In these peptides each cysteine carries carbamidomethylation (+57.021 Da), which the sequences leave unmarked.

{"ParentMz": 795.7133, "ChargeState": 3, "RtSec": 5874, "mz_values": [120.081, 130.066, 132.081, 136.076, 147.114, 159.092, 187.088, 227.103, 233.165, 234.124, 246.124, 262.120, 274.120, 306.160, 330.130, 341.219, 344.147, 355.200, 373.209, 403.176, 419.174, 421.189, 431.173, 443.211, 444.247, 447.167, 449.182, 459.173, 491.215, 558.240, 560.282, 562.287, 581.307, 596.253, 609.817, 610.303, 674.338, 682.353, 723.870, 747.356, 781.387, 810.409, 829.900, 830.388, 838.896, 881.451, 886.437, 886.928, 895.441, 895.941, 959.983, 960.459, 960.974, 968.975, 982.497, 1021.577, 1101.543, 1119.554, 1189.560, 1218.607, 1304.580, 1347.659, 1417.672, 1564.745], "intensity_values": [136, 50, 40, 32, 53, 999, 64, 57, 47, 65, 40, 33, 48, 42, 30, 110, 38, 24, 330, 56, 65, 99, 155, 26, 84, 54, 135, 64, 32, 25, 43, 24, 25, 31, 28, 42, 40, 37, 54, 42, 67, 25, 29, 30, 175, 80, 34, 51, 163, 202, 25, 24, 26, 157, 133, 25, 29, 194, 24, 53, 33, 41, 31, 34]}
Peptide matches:
1. [Formyl]-FSWFIDDVEVHTAQTHAPEK, 80%
2. none of these, 20%
Observed mass: 2384.118 Da
Peak identities:
ion	m/z
immonium F	120.081
y2-17^2	130.066
y1	147.114
immonium W	159.092
int. PE	227.103
int. SW-28	246.124
int. SW	274.120
int. DDV	330.130
int. IDD	344.147
y3-18	355.200
y3	373.209
a3	421.189
b3-18	431.173
int. IDDV	443.211
y4	444.247
b3	449.182
int. DDVE	459.173
int. FIDD	491.215
y10^2	560.282
y5	581.307
b4	596.253
y11^2	609.817
y12^2	674.338
y6	682.353
y13^2	723.870
y14^2	781.387
y7	810.409
y15-18^2	829.900
y15-17^2	830.388
y15^2	838.896
y8	881.451
y16-18^2	886.437
y16-17^2	886.928
y16^2	895.441
y16^2 iso1	895.941
y17-18^2	959.983
y17-17^2	960.459
y17^2	968.975
y9	982.497
y10-18	1101.543
y10	1119.554
y12	1347.659

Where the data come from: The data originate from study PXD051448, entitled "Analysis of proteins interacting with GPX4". This one is from Homo sapiens. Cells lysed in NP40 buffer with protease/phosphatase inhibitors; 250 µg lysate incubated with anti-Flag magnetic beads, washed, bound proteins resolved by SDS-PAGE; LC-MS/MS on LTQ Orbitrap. Experimental condition: strain: A375; material: cell lysate; genotype: empty vector; extract: anti-Flag immunoprecipitation. The digest was prepared with trypsin. Spectra were recorded on LTQ Orbitrap using HCD fragmentation.